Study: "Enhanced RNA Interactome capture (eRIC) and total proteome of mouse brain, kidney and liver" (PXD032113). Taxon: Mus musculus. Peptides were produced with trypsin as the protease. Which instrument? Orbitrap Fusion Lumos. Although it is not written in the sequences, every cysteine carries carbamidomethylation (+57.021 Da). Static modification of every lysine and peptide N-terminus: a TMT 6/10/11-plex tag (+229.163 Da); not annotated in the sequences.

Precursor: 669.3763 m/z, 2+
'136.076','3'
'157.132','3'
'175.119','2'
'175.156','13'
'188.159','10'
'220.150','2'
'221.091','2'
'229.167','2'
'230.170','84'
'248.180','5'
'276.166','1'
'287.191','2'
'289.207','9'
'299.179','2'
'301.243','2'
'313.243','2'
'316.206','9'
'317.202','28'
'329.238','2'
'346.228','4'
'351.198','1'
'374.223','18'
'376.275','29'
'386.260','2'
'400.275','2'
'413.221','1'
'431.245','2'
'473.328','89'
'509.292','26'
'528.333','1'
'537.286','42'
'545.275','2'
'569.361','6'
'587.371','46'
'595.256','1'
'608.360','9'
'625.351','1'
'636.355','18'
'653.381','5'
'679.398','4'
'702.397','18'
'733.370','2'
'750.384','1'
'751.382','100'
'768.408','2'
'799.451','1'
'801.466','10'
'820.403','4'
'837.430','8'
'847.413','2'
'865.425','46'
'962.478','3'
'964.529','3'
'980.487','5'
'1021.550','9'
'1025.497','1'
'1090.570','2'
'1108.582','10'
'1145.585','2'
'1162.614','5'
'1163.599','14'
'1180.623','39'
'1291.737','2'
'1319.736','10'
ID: SGYVDNPK (prob. 0.99)
Mods: only the fixed ones; Monoisotopic mass: 1336.7393 Da; Bond coverage: 7 of 7; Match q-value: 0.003; From protein: Acyl-coenzyme A synthetase ACSM2, mitochondrial (Acsm2, Q8K0L3); Protein's organism: Mus musculus; Measured neutral mass: 1336.738 Da; Cleavage: one end was not made by the enzyme; Residues the ladder does not order: none
Fragment matches: 751.382: b5, 473.328: y2, 230.170: intact tag, 587.371: y3, 865.425: b6, 537.286: b3, 376.275: y1, 317.202: b1, 509.292: a3, 702.397: y4, 636.355: b4, 374.223: b2, 801.466: y5, 608.360: a4, 289.207: a1, 1021.550: y7, 837.430: a6, 569.361: y3-H2O, 346.228: a2, 964.529: y6, 962.478: b7, 136.076: Y immonium, 733.370: b5-H2O, 847.413: b6-H2O, 221.091: int(GY)